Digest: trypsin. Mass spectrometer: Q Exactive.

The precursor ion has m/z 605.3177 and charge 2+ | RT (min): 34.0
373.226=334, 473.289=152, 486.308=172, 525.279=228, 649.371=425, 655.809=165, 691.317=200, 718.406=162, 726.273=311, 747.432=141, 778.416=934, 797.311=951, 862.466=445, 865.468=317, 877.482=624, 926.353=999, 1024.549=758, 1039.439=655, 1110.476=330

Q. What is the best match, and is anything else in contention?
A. GQFVEYIPTR, 99%

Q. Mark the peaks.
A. y3+ (373.23); y4+ (486.31); y5+ (649.37); y6+ (778.42); y7+ (877.48); y8+ (1024.55)